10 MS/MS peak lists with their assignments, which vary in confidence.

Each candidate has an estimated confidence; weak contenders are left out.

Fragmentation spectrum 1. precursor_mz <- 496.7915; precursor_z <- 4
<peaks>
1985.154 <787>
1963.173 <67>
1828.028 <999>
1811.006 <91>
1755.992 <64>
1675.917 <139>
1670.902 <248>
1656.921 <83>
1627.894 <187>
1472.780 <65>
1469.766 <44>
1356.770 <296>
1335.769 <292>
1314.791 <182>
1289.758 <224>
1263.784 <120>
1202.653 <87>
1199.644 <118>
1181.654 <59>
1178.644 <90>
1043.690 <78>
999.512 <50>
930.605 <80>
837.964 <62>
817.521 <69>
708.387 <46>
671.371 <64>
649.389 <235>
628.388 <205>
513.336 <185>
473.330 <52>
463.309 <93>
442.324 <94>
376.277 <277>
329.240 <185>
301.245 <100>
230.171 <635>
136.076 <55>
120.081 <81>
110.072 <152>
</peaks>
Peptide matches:
1. (+229.16)-VIADNVK(+229.16)DWSK(+229.16) and a sodium ion in place of a proton (+21.982 Da), position not fixed by the fragments - 90%
Protein match: Triosephosphate isomerase (TPI1, P60174); Position in protein: 150-160; Taxon: Homo sapiens
Matched peaks:
| m/z | ion |
|---|---|
| 230.171 | intact tag |
| 1356.770 | y(7) |
| 1335.769 | b(8) |
| 376.277 | y(1) |
| 649.389 | y(3) |
| 628.388 | b(4) |
| 329.240 | b(1) |
| 301.245 | a(1) |
| 442.324 | b(2) |
| 463.309 | y(2) |
| 708.387 | internal NVK(+229.16)D(+21.98) |

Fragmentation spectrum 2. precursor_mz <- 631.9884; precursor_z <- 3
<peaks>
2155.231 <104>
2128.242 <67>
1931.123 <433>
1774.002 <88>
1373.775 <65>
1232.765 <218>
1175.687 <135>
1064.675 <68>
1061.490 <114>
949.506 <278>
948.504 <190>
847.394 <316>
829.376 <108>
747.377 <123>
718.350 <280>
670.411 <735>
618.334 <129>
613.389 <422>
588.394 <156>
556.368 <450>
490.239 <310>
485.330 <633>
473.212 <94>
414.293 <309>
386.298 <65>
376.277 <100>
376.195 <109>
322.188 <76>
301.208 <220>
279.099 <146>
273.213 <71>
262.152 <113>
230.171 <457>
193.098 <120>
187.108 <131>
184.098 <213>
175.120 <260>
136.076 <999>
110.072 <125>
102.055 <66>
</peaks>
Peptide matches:
1. (+229.16)-ALAAGGYDVEK(+100.02)NNSR - 90%
Monoisotopic mass: 1892.9431 Da; Protein match: Histone H1.5 (H1-5, P16401); Position in protein: 68-82; Taxon: Homo sapiens; Residues the ladder does not order: none
Matched peaks:
| m/z | ion |
|---|---|
| 136.076 | Imm-Y |
| 670.411 | b(6) |
| 485.330 | b(3) |
| 230.171 | intact tag |
| 556.368 | b(4) |
| 613.389 | b(5) |
| 847.394 | y(6) |
| 490.239 | y(4) |
| 414.293 | b(2) |
| 718.350 | y(5) |
| 175.120 | y(1) |
| 301.208 | b(1) |
| 948.504 | b(8) |
| 279.099 | internal YD |
| 1061.490 | y(8) |
| 262.152 | y(2) |
| 376.195 | y(3) |
| 829.376 | y(6)-H2O |
| 473.212 | y(4)-NH3 |
| 273.213 | a(1) |
| 102.055 | Imm-E |
| 386.298 | a(2) |

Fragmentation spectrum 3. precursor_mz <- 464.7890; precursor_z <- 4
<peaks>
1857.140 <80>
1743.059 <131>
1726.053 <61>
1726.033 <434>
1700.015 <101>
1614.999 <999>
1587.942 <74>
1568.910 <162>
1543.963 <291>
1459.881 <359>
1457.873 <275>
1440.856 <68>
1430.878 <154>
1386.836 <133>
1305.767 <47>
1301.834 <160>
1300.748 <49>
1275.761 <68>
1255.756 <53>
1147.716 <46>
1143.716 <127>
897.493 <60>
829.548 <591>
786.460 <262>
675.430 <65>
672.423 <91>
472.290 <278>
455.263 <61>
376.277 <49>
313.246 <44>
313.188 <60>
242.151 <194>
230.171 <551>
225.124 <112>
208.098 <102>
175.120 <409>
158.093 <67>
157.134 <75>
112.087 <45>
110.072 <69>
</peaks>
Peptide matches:
1. LQALEK(+229.16)DK(+229.16)PSLR - 99%
Monoisotopic mass: 1855.1297 Da; Protein match: Ribonuclease inhibitor (RNH1, P13489); Position in protein: 447-458; Taxon: Homo sapiens; Residues the ladder does not order: K6-D7, P9-L11
Matched peaks:
| m/z | ion |
|---|---|
| 1614.999 | y(10) |
| 829.548 | y(5) |
| 230.171 | intact tag |
| 1726.033 | y(11)-NH3 |
| 175.120 | y(1) |
| 1543.963 | y(9) |
| 472.290 | y(4) |
| 242.151 | b(2) |
| 1301.834 | y(7) |
| 1430.878 | y(8) |
| 1743.059 | y(11) |
| 225.124 | b(2)-NH3 |
| 158.093 | y(1)-NH3 |
| 455.263 | y(4)-NH3 |
| 313.188 | b(3) |
| 112.087 | Imm-R-NH3 |

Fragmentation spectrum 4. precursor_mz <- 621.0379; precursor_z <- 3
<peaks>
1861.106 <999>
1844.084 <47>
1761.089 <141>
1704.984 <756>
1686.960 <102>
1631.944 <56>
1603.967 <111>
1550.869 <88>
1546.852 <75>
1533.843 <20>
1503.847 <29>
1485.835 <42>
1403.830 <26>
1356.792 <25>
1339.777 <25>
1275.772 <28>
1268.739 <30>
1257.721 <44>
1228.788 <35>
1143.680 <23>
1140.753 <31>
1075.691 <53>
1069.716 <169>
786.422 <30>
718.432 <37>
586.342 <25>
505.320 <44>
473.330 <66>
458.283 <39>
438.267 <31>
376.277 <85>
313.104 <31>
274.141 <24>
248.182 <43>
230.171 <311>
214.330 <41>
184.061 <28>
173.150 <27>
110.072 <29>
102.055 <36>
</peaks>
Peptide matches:
1. (+229.16)-K(+100.02)QAEK(+229.16)NVEK(+229.16) - 40%
Matched peaks:
| m/z | ion |
|---|---|
| 1861.106 | p |
| 230.171 | intact tag |
| 376.277 | y(1) |
| 1075.691 | y(5) |
| 505.320 | y(2) |
| 1257.721 | b(6) |
| 1485.835 | b(8) |
| 458.283 | b(1) |
| 718.432 | y(4) |
| 102.055 | Imm-E |
| 786.422 | b(4) |
| 1275.772 | y(7) |
| 1403.830 | y(8) |
| 1339.777 | b(7)-NH3 |
| 586.342 | b(2) |
| 1356.792 | b(7) |
| 1143.680 | b(5) |

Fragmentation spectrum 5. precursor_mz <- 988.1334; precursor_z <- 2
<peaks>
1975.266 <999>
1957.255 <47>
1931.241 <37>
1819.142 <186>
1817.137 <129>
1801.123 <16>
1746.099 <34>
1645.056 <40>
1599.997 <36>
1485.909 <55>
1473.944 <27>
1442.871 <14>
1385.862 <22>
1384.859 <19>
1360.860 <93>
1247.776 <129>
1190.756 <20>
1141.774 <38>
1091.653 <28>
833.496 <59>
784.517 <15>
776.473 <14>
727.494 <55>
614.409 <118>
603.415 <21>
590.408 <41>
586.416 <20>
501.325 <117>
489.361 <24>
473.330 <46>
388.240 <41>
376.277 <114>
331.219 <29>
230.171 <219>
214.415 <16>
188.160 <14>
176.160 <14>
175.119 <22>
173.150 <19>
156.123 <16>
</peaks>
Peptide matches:
1. (+229.16)-TGLIIGK(+229.16)GGETIK(+229.16) selected as M+1 - 99%
Monoisotopic mass: 1973.2493 Da; Protein match: Far upstream element-binding protein 1 (FUBP1, Q96AE4); Position in protein: 388-400; Taxon: Homo sapiens; Residues the ladder does not order: G9-E10
Matched peaks:
| m/z | ion |
|---|---|
| 230.171 | intact tag |
| 1247.776 | y(8) |
| 614.409 | b(4) |
| 501.325 | b(3) |
| 376.277 | y(1) |
| 1360.860 | y(9) |
| 833.496 | y(6) |
| 727.494 | b(5) |
| 1485.909 | b(11) |
| 473.330 | a(3) |
| 388.240 | b(2) |
| 590.408 | y(3) |
| 1141.774 | b(7) |
| 331.219 | b(1) |
| 1473.944 | y(10) |
| 489.361 | y(2) |
| 1385.862 | b(10) iso1 |
| 586.416 | a(4) |
| 1190.756 | y(7) |
| 1384.859 | b(10) |
| 784.517 | b(6) |
| 776.473 | y(5) |

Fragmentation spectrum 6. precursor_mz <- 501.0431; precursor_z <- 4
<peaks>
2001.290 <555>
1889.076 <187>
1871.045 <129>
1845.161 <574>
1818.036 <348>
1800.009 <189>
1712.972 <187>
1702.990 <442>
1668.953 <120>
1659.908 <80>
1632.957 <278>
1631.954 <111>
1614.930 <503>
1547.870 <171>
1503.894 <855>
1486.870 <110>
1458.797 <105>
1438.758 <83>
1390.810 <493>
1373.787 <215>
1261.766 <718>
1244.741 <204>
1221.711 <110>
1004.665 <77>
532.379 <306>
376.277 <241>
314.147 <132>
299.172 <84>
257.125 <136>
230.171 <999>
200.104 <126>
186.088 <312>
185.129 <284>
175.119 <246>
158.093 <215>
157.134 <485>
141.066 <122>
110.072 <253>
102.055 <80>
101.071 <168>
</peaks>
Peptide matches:
1. LANAQLEGAEK(+229.16)DRK(+229.16) - 99%
Monoisotopic mass: 2000.1420 Da; Protein match: Protein Daple (CCDC88C, Q9P219); Position in protein: 808-821; Taxon: Homo sapiens; Residues the ladder does not order: L1-A2, G8-E10, K11-D12
Matched peaks:
| m/z | ion |
|---|---|
| 230.171 | intact tag |
| 1503.894 | y(9) |
| 1261.766 | y(7) |
| 1614.930 | y(10)-NH3 |
| 1390.810 | y(8) |
| 157.134 | a(2) |
| 1702.990 | y(11) |
| 186.088 | internal AN |
| 532.379 | y(2) |
| 185.129 | b(2) |
| 376.277 | y(1) |
| 158.093 | internal AN-CO |
| 1373.787 | y(8)-NH3 |
| 1244.741 | y(7)-NH3 |
| 1800.009 | y(12)-NH3 |
| 101.071 | Imm-Q |
| 257.125 | internal ANA |
| 314.147 | internal NAQ |
| 1871.045 | y(13)-NH3 |
| 200.104 | internal AQ |
| 1631.954 | y(10) |
| 1486.870 | y(9)-NH3 |
| 299.172 | b(3) |
| 102.055 | Imm-E |
| 1004.665 | y(4) |

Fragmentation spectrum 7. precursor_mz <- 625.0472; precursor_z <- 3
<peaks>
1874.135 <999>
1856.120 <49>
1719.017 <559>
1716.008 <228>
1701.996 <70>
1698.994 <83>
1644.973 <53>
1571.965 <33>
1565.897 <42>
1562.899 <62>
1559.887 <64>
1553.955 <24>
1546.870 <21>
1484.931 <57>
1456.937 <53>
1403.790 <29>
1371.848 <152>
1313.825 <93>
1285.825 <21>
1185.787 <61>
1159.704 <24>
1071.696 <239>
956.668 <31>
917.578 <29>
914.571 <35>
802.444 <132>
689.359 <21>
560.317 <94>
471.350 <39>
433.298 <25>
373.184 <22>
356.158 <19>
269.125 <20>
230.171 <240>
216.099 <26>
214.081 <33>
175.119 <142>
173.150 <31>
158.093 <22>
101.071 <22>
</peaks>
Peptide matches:
1. K(+229.16)LQK(+229.16)DLEGLSQR - 60%
2. (+229.16)-KLQK(+229.16)DLEGLSQR - 35%
The site of the modification is ambiguous.
Protein match: Myosin-9 (MYH9, P35579); Position in protein: 1389-1400; Taxon: Homo sapiens
Matched peaks (first sequence):
| m/z | ion |
|---|---|
| 230.171 | intact tag |
| 1071.696 | b(5) |
| 175.119 | y(1) |
| 802.444 | y(7) |
| 560.317 | y(5) |
| 1313.825 | b(7) |
| 471.350 | b(2) |
| 956.668 | b(4) |
| 158.093 | y(1)-NH3 |
| 101.071 | Imm-Q |
| 373.184 | y(3)-NH3 |
| 689.359 | y(6) |
| 1285.825 | a(7) |

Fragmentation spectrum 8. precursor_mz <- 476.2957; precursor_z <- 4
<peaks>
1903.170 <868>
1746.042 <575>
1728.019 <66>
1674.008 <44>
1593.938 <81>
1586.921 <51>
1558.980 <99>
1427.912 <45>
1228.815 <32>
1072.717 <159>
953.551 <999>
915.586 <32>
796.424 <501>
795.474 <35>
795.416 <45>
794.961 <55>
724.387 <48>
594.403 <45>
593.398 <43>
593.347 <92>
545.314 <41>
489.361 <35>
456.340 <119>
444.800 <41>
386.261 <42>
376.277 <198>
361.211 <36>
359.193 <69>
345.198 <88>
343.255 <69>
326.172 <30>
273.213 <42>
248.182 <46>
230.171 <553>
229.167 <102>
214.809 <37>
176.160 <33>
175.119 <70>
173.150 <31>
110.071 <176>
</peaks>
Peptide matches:
1. (+229.16)-DLSERPK(+229.16)EIK(+229.16) - 90%
Monoisotopic mass: 1901.1554 Da; Protein match: Nibrin (NBN, O60934); Position in protein: 376-385; Taxon: Homo sapiens; Residues the ladder does not order: L2-S3, P6-E8
Matched peaks:
| m/z | ion |
|---|---|
| 230.171 | intact tag |
| 376.277 | y(1) |
| 1072.717 | y(5) |
| 345.198 | b(1) |
| 545.314 | b(3) |
| 489.361 | y(2) |
| 1228.815 | y(6) |

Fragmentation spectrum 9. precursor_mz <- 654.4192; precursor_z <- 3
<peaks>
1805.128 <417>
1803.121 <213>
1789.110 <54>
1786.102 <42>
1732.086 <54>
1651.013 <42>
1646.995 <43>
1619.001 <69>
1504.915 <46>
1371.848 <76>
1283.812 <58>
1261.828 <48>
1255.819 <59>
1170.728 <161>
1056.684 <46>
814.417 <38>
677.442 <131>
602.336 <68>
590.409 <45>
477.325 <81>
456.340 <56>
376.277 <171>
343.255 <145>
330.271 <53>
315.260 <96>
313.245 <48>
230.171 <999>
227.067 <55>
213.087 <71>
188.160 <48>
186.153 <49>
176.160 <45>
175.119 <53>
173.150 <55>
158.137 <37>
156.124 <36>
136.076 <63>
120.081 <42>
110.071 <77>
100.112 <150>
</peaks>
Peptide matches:
1. (+229.16)-LLNEK(+229.16)NISLTK(+229.16) selected as M+1 - 99%
Monoisotopic mass: 1959.2337 Da; Protein match: Thyroid receptor-interacting protein 11 (TRIP11, Q15643); Position in protein: 1034-1044; Taxon: Homo sapiens; Residues the ladder does not order: N3-E4
Matched peaks:
| m/z | ion |
|---|---|
| 230.171 | intact tag |
| 376.277 | y(1) |
| 1170.728 | b(6) |
| 343.255 | b(1) |
| 677.442 | y(4) |
| 315.260 | a(1) |
| 477.325 | y(2) |
| 1255.819 | a(7) |
| 1283.812 | b(7) |
| 456.340 | b(2) |
| 1261.828 | y(7) |
| 1056.684 | b(5) |
| 1504.915 | y(9) |
| 590.409 | y(3) |

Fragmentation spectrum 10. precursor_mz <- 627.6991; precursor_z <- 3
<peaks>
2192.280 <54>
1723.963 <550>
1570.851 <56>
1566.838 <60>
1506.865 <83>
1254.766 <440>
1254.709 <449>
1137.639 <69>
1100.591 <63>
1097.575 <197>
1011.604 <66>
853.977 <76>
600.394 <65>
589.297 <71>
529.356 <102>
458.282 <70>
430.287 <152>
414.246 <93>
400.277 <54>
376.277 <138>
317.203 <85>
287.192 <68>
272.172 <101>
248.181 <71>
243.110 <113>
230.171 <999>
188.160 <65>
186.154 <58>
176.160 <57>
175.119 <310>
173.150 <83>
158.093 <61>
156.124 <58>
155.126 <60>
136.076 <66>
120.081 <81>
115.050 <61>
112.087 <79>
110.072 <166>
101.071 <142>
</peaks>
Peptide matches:
1. ASVK(+229.16)EFK(+229.16)EEISR - 40%
Matched peaks:
| m/z | ion |
|---|---|
| 230.171 | intact tag |
| 175.119 | y(1) |
| 1506.865 | b(9) |
| 120.081 | Imm-F |
| 112.087 | Imm-R-NH3 |
| 853.977 | b(11)^2 |
| 1137.639 | y(7) |
| 158.093 | y(1)-NH3 |

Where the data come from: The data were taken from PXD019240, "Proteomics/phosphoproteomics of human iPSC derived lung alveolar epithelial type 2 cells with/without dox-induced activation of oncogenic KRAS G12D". Species of origin: Homo sapiens. Protein cleavage by trypsin. The experiment used Q Exactive HF-X as its mass spectrometer. Multiply charged fragments may be listed at their singly charged m/z, since the data were charge-deconvoluted.